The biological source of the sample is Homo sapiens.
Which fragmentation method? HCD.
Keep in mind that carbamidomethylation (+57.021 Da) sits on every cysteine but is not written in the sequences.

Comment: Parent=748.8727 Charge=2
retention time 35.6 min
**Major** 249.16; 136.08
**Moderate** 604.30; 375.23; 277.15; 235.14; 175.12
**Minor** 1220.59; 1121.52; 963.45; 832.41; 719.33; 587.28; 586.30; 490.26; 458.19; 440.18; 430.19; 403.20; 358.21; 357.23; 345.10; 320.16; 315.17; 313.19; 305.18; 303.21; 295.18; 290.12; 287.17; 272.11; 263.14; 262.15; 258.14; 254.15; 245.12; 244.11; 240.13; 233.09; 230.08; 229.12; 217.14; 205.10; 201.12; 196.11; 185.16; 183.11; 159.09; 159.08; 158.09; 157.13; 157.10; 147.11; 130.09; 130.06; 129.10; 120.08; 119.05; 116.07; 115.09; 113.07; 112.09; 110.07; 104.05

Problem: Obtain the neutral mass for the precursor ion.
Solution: The expression (m/z − 1.00728) × 2 evaluates to 1495.731 Da.

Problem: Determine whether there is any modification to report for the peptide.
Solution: Modifications to report: none.

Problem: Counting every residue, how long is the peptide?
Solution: Residue count: 14.

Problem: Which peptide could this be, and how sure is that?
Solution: LYVGTMLDGGDLSR - 99%

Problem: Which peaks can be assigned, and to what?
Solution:
  175.12 y1
  262.15 y2
  375.23 y3
  490.26 y4
  604.30 y6
  719.33 y7
  832.41 y8
  963.45 y9
  1121.52 y11
  1220.59 y12
  277.15 b2
  158.09 y1-NH3
  245.12 y2-NH3
  586.30 y6-H2O
  587.28 y6-NH3
  358.21 b3-H2O
  249.16 a2
  129.10 int VG-CO
  157.10 int VG
  159.08 int GT
  183.11 int LS-H2O
  201.12 int LS
  205.10 int TM-CO
  229.12 int LD
  230.08 int DGG
  233.09 int TM
  235.14 int YV-CO
  240.13 int VGT-H2O
  258.14 int VGT
  263.14 int YV
  272.11 int GTM-H2O
  290.12 int GTM
  320.16 int YVG
  345.10 int DGGD
  403.20 int GTML
  104.05 immonium M
  112.09 immonium R-NH3
  136.08 immonium Y

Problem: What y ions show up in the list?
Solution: y1, y2, y3, y4, y6, y7, y8, y9, y11 and y12.

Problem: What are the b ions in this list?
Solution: b2.